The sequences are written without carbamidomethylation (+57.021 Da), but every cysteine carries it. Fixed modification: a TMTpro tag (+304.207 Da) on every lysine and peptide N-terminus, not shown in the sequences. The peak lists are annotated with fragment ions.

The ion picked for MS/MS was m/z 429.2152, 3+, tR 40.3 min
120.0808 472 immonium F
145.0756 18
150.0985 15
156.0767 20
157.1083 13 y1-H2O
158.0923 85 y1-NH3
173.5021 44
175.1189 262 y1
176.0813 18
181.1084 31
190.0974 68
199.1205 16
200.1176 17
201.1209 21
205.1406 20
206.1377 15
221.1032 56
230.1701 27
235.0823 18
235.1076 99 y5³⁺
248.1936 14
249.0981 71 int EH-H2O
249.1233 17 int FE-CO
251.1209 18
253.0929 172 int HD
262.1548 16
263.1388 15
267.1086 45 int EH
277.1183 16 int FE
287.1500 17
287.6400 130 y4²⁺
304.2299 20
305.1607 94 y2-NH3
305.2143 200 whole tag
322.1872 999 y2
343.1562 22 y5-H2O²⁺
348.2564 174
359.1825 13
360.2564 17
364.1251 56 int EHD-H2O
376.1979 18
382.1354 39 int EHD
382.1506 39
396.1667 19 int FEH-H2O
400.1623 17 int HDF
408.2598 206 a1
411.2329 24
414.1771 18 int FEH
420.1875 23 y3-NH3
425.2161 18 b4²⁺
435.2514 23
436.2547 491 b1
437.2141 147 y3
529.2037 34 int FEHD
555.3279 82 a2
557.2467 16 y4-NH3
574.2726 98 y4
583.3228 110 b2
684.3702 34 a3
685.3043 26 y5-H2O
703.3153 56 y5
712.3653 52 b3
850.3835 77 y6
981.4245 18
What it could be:
  MFEHDFR, 99%
Precursor mass error: -0.6 ppm
Cleavages seen: 6 of 6
Order taken from the database: none

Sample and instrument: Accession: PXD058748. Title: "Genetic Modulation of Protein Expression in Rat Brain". This sample is of Rattus norvegicus origin. Conditions of this sample: material: whole brain. Proteolysis was carried out with trypsin. MS/MS on Orbitrap Fusion, fragmentation by HCD.